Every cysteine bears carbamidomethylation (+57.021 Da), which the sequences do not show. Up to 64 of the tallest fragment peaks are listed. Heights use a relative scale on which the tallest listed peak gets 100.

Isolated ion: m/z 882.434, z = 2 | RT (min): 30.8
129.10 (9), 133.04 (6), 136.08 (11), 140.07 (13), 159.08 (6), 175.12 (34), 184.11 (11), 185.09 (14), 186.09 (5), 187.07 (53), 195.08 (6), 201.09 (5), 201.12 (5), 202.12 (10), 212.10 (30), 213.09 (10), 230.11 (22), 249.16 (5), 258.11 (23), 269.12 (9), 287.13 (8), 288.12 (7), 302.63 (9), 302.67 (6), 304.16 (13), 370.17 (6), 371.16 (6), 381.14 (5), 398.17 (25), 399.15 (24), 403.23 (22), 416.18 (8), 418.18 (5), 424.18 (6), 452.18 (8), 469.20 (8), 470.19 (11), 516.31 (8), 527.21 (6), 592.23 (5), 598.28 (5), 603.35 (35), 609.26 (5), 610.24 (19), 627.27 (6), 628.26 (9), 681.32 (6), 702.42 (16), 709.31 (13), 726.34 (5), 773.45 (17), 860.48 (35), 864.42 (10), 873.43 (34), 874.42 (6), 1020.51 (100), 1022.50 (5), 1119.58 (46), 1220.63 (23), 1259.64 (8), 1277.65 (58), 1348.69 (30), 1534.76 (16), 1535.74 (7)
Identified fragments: 175.12 = y1; 304.16 = y2; 403.23 = y3; 516.31 = y4; 603.35 = y5; 702.42 = y6; 773.45 = y7; 860.48 = y8; 1020.51 = y9; 1119.58 = y10; 1220.63 = y11; 1277.65 = y12; 1348.69 = y13; 1534.76 = y15; 230.11 = b2; 287.13 = b3; 416.18 = b4; 1259.64 = y12-H2O; 212.10 = b2-H2O; 213.09 = b2-NH3; 269.12 = b3-H2O; 398.17 = b4-H2O; 399.15 = b4-NH3; 469.20 = b5-H2O; 470.19 = b5-NH3; 527.21 = b6-NH3; 627.27 = b7-H2O; 628.26 = b7-NH3; 726.34 = b8-H2O; 202.12 = a2; 873.43 = p-H2O^2+; 159.08 = internal TG; 187.07 = internal GE; 201.09 = internal EA; 201.12 = internal TV; 258.11 = internal GEA; 288.12 = internal TGE; 418.18 = internal GTVC; 133.04 = immonium C(cam)
What it could be:
1. QTGEAGTVCSAVSIVER [99%]
Elemental formula: C71H122N22O28S
Matched intensity: 80%
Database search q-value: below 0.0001
Order not shown by the fragments: Q1-T2

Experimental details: The sample was prepared from Echinococcus multilocularis. Sample conditions: material: metacestode vesicle tissue; method: nanoLC C18, Q Exactive, data-dependent label-free. enzyme=trypsin. Precursor fragmentation: HCD.